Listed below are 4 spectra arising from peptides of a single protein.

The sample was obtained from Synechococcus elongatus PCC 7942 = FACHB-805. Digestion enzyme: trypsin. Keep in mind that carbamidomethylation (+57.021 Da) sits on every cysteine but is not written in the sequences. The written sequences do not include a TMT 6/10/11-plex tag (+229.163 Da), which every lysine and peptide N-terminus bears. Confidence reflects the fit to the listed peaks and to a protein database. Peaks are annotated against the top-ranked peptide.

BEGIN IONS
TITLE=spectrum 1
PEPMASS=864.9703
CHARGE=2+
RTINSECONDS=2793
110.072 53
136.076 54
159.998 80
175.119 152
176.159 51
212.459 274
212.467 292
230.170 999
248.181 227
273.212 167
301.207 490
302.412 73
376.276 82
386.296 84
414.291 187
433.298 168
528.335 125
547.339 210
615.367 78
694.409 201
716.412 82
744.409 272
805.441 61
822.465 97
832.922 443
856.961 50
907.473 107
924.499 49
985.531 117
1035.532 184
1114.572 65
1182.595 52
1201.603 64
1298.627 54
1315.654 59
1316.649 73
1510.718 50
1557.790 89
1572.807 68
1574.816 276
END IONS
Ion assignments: 376.28 = y1, 433.30 = y2, 547.34 = y3, 694.41 = y4, 822.47 = y5, 985.53 = y6, 1114.57 = y7, 1201.60 = y8, 1315.65 = y9, 301.21 = b1, 414.29 = b2, 528.34 = b3, 615.37 = b4, 744.41 = b5, 907.47 = b6, 1035.53 = b7, 1182.60 = b8, 805.44 = y5-NH3, 1298.63 = y9-NH3, 273.21 = a1, 386.30 = a2, 716.41 = a5, 136.08 = Y immonium, 230.17 = whole tag, 1316.65 = y9 isotope
Putative peptide: AINSEYQFNGK
How sure: 99%

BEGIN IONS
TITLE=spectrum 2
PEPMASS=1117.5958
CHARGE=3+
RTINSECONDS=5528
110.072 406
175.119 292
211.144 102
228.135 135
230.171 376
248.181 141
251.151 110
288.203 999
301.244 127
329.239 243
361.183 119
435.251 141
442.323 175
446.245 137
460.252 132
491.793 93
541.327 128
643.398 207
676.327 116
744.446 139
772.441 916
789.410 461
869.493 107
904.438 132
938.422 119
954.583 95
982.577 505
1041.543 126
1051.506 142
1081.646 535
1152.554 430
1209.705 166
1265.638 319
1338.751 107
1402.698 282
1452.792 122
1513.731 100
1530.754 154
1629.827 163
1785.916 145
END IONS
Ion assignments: 175.12 = y1, 288.20 = y2, 460.25 = y4, 676.33 = y6, 789.41 = y7, 904.44 = y8, 1051.51 = y9, 1152.55 = y10, 1265.64 = y11, 1402.70 = y12, 1530.75 = y13, 1629.83 = y14, 1785.92 = y16, 329.24 = b1, 442.32 = b2, 643.40 = b4, 772.44 = b5, 869.49 = b6, 982.58 = b7, 1081.65 = b8, 1209.71 = b9, 1338.75 = b10, 1452.79 = b12, 1513.73 = y13-NH3, 301.24 = a1, 744.45 = a5, 954.58 = a7, 211.14 = PL internal, 228.14 = VQ internal, 251.15 = HL internal, 110.07 = H immonium, 230.17 = whole tag
Putative peptide: VLSNEPLVQEGGIGVVQHLTFDISEGDLR
How sure: 99%

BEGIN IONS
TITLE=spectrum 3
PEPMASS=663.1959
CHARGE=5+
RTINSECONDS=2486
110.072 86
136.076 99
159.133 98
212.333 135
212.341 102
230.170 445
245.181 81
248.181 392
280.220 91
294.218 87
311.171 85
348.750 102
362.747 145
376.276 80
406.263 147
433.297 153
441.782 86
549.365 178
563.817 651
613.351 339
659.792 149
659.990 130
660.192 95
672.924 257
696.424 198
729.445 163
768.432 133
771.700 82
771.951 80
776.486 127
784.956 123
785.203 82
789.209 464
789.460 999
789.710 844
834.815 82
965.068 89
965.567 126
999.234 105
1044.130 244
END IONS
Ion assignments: 376.28 = y1, 433.30 = y2, 776.49 = y5, 672.92 = y8 2+, 1044.13 = y14 2+, 696.42 = y14 3+, 729.45 = y15 3+, 294.22 = b1 2+, 362.75 = b2 2+, 406.26 = b3 2+, 441.78 = b4 2+, 563.82 = b6 2+, 613.35 = b7 2+, 768.43 = b10 2+, 659.79 = parent-NH3 5+, 311.17 = PVN internal, 110.07 = H immonium, 136.08 = Y immonium, 230.17 = whole tag, 659.99 = parent-NH3 5+ isotope, 660.19 = parent-NH3 5+ 2nd isotope
Putative peptide: KHSAEDVPVNIYRPNKPFVGK
How sure: 99%

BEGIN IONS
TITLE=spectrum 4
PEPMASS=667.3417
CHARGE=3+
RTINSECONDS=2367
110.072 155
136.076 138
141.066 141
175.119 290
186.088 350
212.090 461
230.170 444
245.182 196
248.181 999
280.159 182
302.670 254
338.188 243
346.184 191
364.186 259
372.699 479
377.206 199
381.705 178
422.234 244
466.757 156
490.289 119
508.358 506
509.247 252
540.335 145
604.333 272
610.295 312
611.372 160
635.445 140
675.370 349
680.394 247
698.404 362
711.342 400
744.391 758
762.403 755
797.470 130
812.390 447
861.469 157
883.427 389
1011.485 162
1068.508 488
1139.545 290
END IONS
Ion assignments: 175.12 = y1, 346.18 = y3, 509.25 = y4, 610.30 = y5, 711.34 = y6, 812.39 = y7, 883.43 = y8, 1011.49 = y10, 1068.51 = y11, 1139.55 = y12, 377.21 = b1, 490.29 = b2, 604.33 = b3, 675.37 = b4, 762.40 = b5, 861.47 = b6, 540.34 = b3-CH4SO, 611.37 = b4-CH4SO, 698.40 = b5-CH4SO, 744.39 = b5-H2O, 797.47 = b6-CH4SO, 186.09 = NA internal, 136.08 = Y immonium, 230.17 = whole tag
Putative peptide: M[Oxidation]LNASVAGGAATTTYGNR
How sure: 99%

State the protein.
Ferredoxin--NADP reductase (Synpcc7942_0978, Q31PL1).

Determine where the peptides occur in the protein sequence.
MLNASVAGGAATTTYGNR (1-18), KHSAEDVPVNIYRPNKPFVGK (105-125), VLSNEPLVQEGGIGVVQHLTFDISEGDLR (126-154), AINSEYQFNGK (276-286).

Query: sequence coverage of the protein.
20% coverage, from 79 of 403 residues.